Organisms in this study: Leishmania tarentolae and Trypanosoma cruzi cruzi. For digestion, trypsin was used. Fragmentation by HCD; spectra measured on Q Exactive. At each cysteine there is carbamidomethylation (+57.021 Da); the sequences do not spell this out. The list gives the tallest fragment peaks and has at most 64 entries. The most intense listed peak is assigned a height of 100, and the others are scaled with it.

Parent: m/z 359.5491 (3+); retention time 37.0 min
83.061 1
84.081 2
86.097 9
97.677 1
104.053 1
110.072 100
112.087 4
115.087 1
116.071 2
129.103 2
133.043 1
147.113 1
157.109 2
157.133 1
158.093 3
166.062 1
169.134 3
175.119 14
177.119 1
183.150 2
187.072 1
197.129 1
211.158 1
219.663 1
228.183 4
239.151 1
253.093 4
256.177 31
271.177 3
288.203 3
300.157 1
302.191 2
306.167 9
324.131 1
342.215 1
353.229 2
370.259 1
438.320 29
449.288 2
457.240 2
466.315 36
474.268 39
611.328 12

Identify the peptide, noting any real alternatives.
RVPIHDAIR
Est. probability: 0.99

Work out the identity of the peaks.
86.10  immonium L/I
110.07  immonium H
112.09  immonium R-NH3
157.11  y1-H2O
158.09  y1-NH3
169.13  internal VP-CO
175.12  y1
177.12  b3 2+
187.07  internal DA
197.13  internal VP
228.18  a2
239.15  b2-NH3
253.09  internal HD
256.18  b2
271.18  y2-NH3
288.20  y2
300.16  internal DAI
302.19  b5 2+
306.17  y5 2+
324.13  internal HDA
342.22  y3-NH3
353.23  b3
438.32  a4
449.29  b4-NH3
457.24  y4-NH3
466.32  b4
474.27  y4
611.33  y5